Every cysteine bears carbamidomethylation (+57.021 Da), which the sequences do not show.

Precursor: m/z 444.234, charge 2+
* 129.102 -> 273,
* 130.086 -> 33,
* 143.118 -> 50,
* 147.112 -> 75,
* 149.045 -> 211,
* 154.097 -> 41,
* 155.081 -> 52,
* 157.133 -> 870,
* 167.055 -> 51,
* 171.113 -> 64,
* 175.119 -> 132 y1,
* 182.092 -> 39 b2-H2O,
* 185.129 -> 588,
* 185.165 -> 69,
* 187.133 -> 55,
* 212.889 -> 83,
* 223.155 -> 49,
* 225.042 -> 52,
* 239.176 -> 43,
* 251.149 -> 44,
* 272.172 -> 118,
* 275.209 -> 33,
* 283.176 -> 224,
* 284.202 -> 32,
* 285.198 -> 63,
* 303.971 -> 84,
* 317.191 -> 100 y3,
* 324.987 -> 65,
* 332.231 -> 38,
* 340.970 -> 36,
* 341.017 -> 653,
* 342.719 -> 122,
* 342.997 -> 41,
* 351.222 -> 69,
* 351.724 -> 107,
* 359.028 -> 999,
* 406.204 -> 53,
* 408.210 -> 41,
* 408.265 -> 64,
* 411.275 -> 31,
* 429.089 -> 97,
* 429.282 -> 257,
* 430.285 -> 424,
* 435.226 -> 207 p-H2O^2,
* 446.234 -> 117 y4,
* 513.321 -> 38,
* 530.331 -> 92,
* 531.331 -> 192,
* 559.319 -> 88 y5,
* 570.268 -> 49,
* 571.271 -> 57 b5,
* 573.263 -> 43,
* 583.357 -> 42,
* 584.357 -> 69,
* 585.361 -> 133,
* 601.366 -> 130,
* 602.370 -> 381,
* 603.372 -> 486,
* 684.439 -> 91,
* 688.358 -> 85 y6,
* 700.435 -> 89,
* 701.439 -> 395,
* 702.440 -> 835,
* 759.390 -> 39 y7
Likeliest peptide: QAELEAAR (very likely)
Formula: C36H62N12O14
Intensity explained: 8%
Bonds covered: 6 of 7
Likely interfering peptide: ALVATPGKK, charge 2, m/z 442.78; its peaks: 147.112 [y1]; 185.129 [b2]; 429.282 [y4]; 530.331 [y5]; 601.366 [y6]; 700.435 [y7]

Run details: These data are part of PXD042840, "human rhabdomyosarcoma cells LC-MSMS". The sample was prepared from Homo sapiens. Conditions of this sample: run type: blank. Protease used: trypsin. MS2 spectra: HCD, acquired on Q Exactive HF.